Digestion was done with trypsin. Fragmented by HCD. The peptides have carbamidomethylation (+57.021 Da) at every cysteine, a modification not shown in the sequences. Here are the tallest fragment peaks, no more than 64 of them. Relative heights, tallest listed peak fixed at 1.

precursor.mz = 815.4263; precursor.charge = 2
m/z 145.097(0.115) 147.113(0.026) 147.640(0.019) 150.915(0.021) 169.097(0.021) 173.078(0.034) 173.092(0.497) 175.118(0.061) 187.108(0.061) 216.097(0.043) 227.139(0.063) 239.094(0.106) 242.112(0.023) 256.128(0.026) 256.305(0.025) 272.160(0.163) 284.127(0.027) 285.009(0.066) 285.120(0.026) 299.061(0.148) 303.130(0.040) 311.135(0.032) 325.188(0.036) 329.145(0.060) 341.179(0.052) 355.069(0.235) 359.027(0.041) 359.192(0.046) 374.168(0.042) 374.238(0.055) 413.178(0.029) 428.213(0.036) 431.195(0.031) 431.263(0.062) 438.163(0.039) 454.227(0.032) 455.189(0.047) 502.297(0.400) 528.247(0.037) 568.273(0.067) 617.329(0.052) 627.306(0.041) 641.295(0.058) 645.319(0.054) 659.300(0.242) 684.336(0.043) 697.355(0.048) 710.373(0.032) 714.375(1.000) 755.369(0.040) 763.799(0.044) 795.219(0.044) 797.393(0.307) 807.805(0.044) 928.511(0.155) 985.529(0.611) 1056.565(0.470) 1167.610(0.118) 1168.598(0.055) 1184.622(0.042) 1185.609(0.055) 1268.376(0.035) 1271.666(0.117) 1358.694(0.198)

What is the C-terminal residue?
Lysine [K].

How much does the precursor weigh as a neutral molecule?
Multiplying (m/z − 1.00728) by 2 gives a neutral mass of 1628.838 Da.

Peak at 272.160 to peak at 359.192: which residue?
Between the peaks lies a gap of 87.032, matching serine (S), for which the residue mass is 87.032.

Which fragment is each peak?
147.113 (y1 +K), 374.238 (y3 +NI), 431.263 (y4 +G), 502.297 (y5 +A), 617.329 (y6 +D), 714.375 (y7 +P), 928.511 (y9 +LT), 985.529 (y10 +G), 1056.565 (y11 +A), 1184.622 (y12 +Q), 1271.666 (y13 +S), 1358.694 (y14 +S), 173.092 (b2 +TA), 272.160 (b3 +V), 359.192 (b4 +S), 645.319 (b7 +SQA), 697.355 (y7-NH3), 1167.610 (y12-NH3), 341.179 (b4-H2O), 428.213 (b5-H2O), 627.306 (b7-H2O), 684.336 (b8-H2O), 145.097 (a2), 169.097 (internal-VS-H2O), 187.108 (internal-VS), 216.097 (internal-SQ), 285.120 (internal-SSQ-H2O), 303.130 (internal-SSQ), 374.168 (internal-SSQA), 455.189 (internal-PDAGN), 568.273 (internal-PDAGNI)

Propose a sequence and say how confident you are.
TAVSSQAGLTPDAGNIK (almost certain, 99%)

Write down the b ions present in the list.
b2, b3, b4 and b7.

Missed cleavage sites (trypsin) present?
No.

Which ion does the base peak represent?
You are looking at y7 at m/z 714.375, which corresponds to the last 7 residues (PDAGNIK), charge 1+.